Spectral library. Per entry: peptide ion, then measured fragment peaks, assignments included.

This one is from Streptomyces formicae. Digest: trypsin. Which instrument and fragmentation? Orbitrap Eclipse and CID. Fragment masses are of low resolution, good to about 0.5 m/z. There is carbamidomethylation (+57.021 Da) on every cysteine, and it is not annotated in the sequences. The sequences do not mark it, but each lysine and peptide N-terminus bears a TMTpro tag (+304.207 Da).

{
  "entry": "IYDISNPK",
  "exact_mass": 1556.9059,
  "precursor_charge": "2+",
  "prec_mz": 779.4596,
  "peakList": {"390.4": [13, "a1+"], "418.3": [35, "b1+"], "425.7": 7, "451.3": [13, "y1+"], "531.7": 21, "532.1": 8, "548.4": [100, "y2+"], "549.3": [7, "y2+ isotope"], "564.2": 16, "581.3": [8, "b2+"], "629.6": 7, "633.4": 6, "637.3": 6, "637.8": 32, "644.7": 8, "660.5": 12, "662.3": [17, "y3+"], "696.4": [48, "b3+"], "697.3": [11, "b3+ isotope"], "716.0": 13, "718.8": 8, "731.1": 11, "731.5": 9, "741.3": 9, "744.4": 24, "744.8": 11, "745.7": 8, "748.3": 11, "749.4": [28, "y4+"], "753.2": 10, "756.4": 13, "757.1": 12, "761.4": 28, "761.8": 11, "762.1": 15, "764.7": 8, "770.4": [69, "precursor-H2O++"], "771.0": 23, "771.5": 9, "809.4": [14, "b4+"], "809.8": 6, "849.5": 12, "862.5": [45, "y5+"], "896.6": [19, "b5+"], "977.5": [15, "y6+"], "982.5": [6, "a6+"], "992.5": [13, "b6-H2O+"], "993.5": 9, "1010.5": [54, "b6+"], "1011.0": 7, "1062.4": 31, "1063.4": 17, "1140.6": [55, "y7+"], "1171.6": 6, "1328.7": 12, "1379.6": 7, "1396.7": 9, "1397.8": 24, "1398.7": 10, "1399.7": 8, "1400.6": 12, "1401.7": 49, "1402.8": 76, "1403.7": 15}
}
How sure: almost certain, 99%

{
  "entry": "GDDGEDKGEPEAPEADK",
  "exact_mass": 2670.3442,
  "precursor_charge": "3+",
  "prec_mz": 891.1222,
  "peakList": {"451.3": [28, "y1+"], "477.3": [12, "b2+"], "497.3": 9, "592.3": [30, "b3+"], "593.3": [10, "b3+ isotope"], "630.4": 9, "637.4": [10, "y3+"], "663.3": [11, "b7++"], "663.7": 9, "687.3": 9, "689.9": 9, "698.8": 45, "756.4": [100, "b9++"], "756.9": 34, "758.4": 18, "768.4": 19, "769.4": 27, "774.4": 9, "786.5": 96, "816.5": 52, "838.4": 28, "838.9": 27, "845.8": 11, "846.4": 11, "847.4": 10, "855.3": 12, "855.8": 14, "856.3": 9, "858.4": 9, "858.9": 11, "859.5": 28, "860.3": 14, "863.6": [69, "y5+"], "864.3": 18, "869.4": [52, "b11++"], "869.9": 17, "873.0": 18, "873.5": 57, "882.3": 13, "904.9": [26, "b12++"], "905.4": 24, "934.5": [20, "y6+"], "1040.6": [37, "y14++"], "1041.1": 26, "1098.1": [13, "y15++"], "1098.5": 13, "1111.0": [29, "b16++"], "1111.5": 26, "1142.9": 20, "1160.6": [71, "y8+"], "1161.6": [30, "y8+ isotope"], "1221.6": 17, "1222.0": 11, "1249.1": 13, "1256.1": 30, "1256.7": 38, "1257.1": 16, "1257.6": 42, "1258.2": 74, "1258.6": 28, "1259.1": 33, "1259.7": 19, "1346.7": [9, "y10+"], "1511.7": [12, "b9+"]}
}
How sure: almost certain, 99%